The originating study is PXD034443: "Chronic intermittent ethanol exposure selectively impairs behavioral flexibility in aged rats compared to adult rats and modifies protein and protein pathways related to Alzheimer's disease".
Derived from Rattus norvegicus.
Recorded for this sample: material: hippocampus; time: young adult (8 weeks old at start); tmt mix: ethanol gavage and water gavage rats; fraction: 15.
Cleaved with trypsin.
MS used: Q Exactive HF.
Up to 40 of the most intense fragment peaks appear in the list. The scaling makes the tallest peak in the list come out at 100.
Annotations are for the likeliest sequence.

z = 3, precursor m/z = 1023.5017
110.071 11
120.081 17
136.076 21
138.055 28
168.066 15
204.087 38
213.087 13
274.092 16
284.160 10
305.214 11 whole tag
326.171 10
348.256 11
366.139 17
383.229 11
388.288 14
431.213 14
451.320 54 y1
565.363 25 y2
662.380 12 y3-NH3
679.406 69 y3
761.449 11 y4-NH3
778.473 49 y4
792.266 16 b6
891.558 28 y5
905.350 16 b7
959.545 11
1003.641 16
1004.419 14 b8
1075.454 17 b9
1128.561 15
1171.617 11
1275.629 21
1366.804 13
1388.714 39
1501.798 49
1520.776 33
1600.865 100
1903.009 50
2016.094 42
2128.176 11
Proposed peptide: IC(cam)QDC(cam)DLVALLEDDSGMELLVNNK(tmtpro)
ID confidence: 90%
PTMs: carbamidomethylation on C2, carbamidomethylation on C5 and a TMTpro tag on K24; Elemental formula: C122[13C]7H215N31[15N]2O46S3; Monoisotopic mass: 3067.4837 Da; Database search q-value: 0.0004; Taxon: Rattus norvegicus; Observed mass: 3067.483 Da